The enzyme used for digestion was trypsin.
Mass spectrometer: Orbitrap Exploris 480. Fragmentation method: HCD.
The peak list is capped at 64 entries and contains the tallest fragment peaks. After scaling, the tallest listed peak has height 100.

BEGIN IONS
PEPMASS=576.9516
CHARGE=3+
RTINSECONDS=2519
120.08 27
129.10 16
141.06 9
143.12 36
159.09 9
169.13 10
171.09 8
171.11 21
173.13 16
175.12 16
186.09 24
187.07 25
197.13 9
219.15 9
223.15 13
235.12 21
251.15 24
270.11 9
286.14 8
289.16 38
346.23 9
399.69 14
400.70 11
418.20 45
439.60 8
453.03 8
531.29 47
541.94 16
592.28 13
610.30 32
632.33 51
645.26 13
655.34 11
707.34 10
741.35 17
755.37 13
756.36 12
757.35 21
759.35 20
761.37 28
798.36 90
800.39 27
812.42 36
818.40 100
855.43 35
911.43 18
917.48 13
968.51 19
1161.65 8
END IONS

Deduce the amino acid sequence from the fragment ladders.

Precursor record: m/z 576.9516 | charge 3+ | neutral mass 1727.833 Da.

The y ions, taken from the C-terminus, build up from water plus a proton (19.018):
y1 175.12: +156.10 = R
y? 289.16: +114.04 = a mass that would fit N, or G + G
y? 418.20: +129.04 = E
y? 531.29: +113.09 = L/I
y? 632.33: +101.04 = T
y? 761.37: +129.04 = E
y? 818.40: +57.03 = G
What is left from the last y ion to MH+: 910.44 = a stretch of undetermined residues

The b series goes from the N-terminus, and its starting value is a proton (1.007):
b2 251.15: +250.14 = a gap that could be H + L/I
b? 610.30: +359.15 = a stretch of undetermined residues
b? 741.35: +131.05 = M
b? 798.36: +57.01 = G
b? 911.43: +113.07 = L/I

Sequence with mass gaps: (250.14 Da)(359.15 Da)MGLGETLE(114.04 Da)R. Each L may be isoleucine.

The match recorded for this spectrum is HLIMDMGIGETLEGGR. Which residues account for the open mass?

250.14 Da is HL, whose residues add up to 250.143.
359.15 Da is IMD, whose residues add up to 359.151.
114.04 Da is GG, whose residues add up to 114.043.
Peptide mass: 1727.833 Da (calculated).

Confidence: 0.99
Ion assignments: 818.40: y8, 798.36: b7, 632.33: y6, 531.29: y5, 418.20: y4, 289.16: y3, 143.12: GI-CO internal, 610.30: b5, 761.37: y7, 800.39: y8-H2O, 187.07: GE internal, 251.15: b2, 171.11: GI internal, 911.43: b8, 741.35: b6, 175.12: y1, 399.69: b7²⁺, 592.28: b5-H2O, 223.15: a2, 400.70: y8-H2O²⁺, 346.23: b3-H2O